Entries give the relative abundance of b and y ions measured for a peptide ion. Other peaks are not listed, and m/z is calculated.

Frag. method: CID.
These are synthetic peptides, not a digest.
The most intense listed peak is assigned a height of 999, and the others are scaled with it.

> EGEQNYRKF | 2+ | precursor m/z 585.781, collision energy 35
166.086, 20 = y1
294.181, 230 = y2
316.114, 20 = b3
364.198, 170 = y5^2
428.227, 220 = y6^2
439.194, 999 = b7^2
444.173, 20 = b4
450.282, 180 = y3
492.749, 90 = y7^2
503.241, 490 = b8^2
521.259, 629 = y8^2
558.215, 100 = b5
613.346, 130 = y4
721.279, 10 = b6
727.389, 170 = y5
855.447, 120 = y6
877.380, 430 = b7
1005.475, 30 = b8

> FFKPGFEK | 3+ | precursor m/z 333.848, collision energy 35
147.113, 20 = y1
276.155, 130 = y2
289.160, 50 = b5^2
295.144, 40 = b2
353.200, 210 = y6^2
423.224, 30 = y3
427.216, 999 = b7^2
480.245, 20 = y4
577.298, 280 = y5

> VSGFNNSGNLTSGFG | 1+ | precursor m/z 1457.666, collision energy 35
468.209, 40 = y5
619.283, 30 = b6
695.336, 30 = y7
706.315, 20 = b7
752.357, 150 = y8
763.337, 30 = b8
839.389, 210 = y9
877.380, 200 = b9
953.432, 150 = y10
990.464, 559 = b10
1067.475, 140 = y11
1091.512, 310 = b11
1178.544, 320 = b12
1214.544, 30 = y12
1235.565, 240 = b13
1271.565, 490 = y13
1358.597, 60 = y14
1382.634, 999 = b14

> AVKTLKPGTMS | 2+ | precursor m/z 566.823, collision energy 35
171.113, 10 = b2
237.090, 10 = y2
299.208, 130 = b3
321.221, 20 = b6^2
338.138, 50 = y3
369.747, 10 = b7^2
395.159, 10 = y4
398.258, 10 = b8^2
400.255, 110 = b4
417.723, 70 = y8^2
448.782, 20 = b9^2
481.771, 999 = y9^2
492.212, 400 = y5
513.340, 739 = b5
514.302, 390 = b10^2
531.305, 100 = y10^2
620.307, 200 = y6
641.434, 120 = b6
733.391, 270 = y7
795.509, 10 = b8
834.439, 689 = y8
896.556, 40 = b9
962.534, 110 = y9
1027.597, 20 = b10

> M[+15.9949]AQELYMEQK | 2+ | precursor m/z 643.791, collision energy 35
219.080, 110 = b2
275.171, 120 = y2
347.138, 240 = b3
404.214, 260 = y3
406.205, 30 = y6^2
476.181, 220 = b4
534.755, 120 = y8^2
535.254, 749 = y4
570.274, 40 = y9^2
589.265, 400 = b5
698.318, 999 = y5
752.328, 320 = b6
811.402, 509 = y6
883.369, 250 = b7
940.444, 639 = y7
1012.411, 150 = b8
1068.503, 519 = y8
1139.540, 90 = y9
1140.470, 190 = b9

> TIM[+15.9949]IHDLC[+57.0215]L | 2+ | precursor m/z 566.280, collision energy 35
215.139, 127 = b2
292.133, 491 = y2
362.174, 95 = b3
364.176, 48 = b6^2
405.217, 32 = y3
420.718, 48 = b7^2
459.215, 206 = y7^2
475.258, 95 = b4
500.733, 999 = b8^2
520.244, 270 = y4
612.317, 127 = b5
657.302, 159 = y5
727.344, 48 = b6
770.387, 111 = y6
840.428, 682 = b7
917.422, 380 = y7
1000.459, 127 = b8

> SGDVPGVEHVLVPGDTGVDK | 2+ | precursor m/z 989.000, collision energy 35
418.230, 20 = y4
519.277, 160 = y5
595.314, 160 = b12^2
634.304, 20 = y6
683.354, 10 = y13^2
691.326, 20 = y7
732.888, 30 = y14^2
741.341, 30 = b8
761.399, 40 = y15^2
788.378, 999 = y8
808.899, 10 = b17^2
809.925, 599 = y16^2
858.434, 20 = b18^2
859.460, 370 = y17^2
878.400, 80 = b9
887.447, 200 = y9
915.947, 30 = b19^2
916.973, 30 = y18^2
945.484, 30 = y19^2
977.469, 100 = b10
1000.531, 140 = y10
1090.553, 230 = b11
1099.599, 80 = y11
1189.621, 969 = b12
1236.658, 110 = y12
1365.701, 90 = y13
1458.722, 140 = b15
1464.769, 10 = y14
1521.791, 20 = y15
1559.770, 10 = b16
1618.844, 70 = y16
1715.860, 20 = b18
1830.887, 10 = b19

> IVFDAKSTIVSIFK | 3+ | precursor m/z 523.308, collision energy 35
213.160, 70 = b2
475.255, 10 = b4
494.297, 20 = y4
511.816, 30 = y9^2
547.334, 50 = y10^2
593.366, 30 = y5
604.848, 30 = y11^2
678.382, 999 = y12^2
727.916, 70 = y13^2